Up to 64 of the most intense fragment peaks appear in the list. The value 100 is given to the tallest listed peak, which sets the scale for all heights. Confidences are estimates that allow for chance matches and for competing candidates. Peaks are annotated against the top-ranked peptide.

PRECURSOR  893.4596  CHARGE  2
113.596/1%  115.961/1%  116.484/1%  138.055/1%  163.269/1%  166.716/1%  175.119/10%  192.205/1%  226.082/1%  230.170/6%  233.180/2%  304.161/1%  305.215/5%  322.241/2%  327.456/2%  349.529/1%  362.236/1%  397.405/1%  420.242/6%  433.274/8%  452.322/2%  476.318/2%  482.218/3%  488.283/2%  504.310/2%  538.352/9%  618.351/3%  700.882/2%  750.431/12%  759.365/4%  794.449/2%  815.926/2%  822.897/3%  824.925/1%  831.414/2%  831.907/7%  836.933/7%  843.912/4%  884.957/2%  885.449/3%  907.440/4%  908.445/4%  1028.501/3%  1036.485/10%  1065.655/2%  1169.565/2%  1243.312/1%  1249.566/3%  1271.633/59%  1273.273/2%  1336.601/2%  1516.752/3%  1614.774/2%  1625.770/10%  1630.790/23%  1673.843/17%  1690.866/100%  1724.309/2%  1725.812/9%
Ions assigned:
538.35  y(2)
750.43  y(4)
433.27  b(1)
504.31  b(2)
618.35  b(3)
907.44  b(6)
1036.49  b(7)
476.32  a(2)
305.22  tag ion
908.45  b(6) M+1
Shortlist:
- (tmtpro)-QANSSDEPDSK(tmtpro) (confidence 90%)
Modifications: a TMTpro tag on the N-terminus and a TMTpro tag on K11
Calculated mass: 1784.9038 Da
Matched intensity: 16%
Neutral mass: 1784.905 Da
Residues the ladder does not order: S4-D6, P8-D9, S10-K11

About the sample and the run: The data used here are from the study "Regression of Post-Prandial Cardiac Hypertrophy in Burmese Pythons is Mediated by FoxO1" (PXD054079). The origin of the sample is Python bivittatus. Sample conditions: material: heart ventricle tissue; mixed: pooled feeding timepoints (TMT multiplex). The peptides result from digestion with trypsin. Tandem mass spectra were obtained on Q Exactive HF-X. Fragment m/z values are singly charged equivalents where a charge could be assigned, and as recorded otherwise.